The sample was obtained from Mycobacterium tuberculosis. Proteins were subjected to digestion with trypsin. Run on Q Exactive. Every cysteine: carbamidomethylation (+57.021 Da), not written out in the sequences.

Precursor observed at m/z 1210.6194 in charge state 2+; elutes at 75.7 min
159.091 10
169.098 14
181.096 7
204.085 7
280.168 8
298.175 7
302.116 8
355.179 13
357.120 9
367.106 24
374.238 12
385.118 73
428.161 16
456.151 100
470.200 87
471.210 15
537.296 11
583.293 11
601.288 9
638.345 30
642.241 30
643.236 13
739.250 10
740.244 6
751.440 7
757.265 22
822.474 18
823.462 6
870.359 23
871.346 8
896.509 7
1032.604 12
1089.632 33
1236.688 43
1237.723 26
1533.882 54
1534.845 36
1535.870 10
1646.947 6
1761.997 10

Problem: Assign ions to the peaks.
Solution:
imm W 159.091
internal-PTV 298.175
y3 374.238
internal-PAWD 470.200
y4 537.296
y5 638.345
y6 751.440
y7 822.474
y9 1032.604
y10 1089.632
y11 1236.688
y14 1533.882
y15 1646.947
y16 1761.997

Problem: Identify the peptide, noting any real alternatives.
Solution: CGSPAWDLPTVFGPIAITYNIK (confidence 99%)

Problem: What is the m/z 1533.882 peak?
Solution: The signal at m/z 1533.882 corresponds to y14, namely the last 14 residues (PTVFGPIAITYNIK), charge 1+.

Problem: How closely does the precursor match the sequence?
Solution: The calculated m/z comes out at 1210.6196, for an error of -0.1 ppm.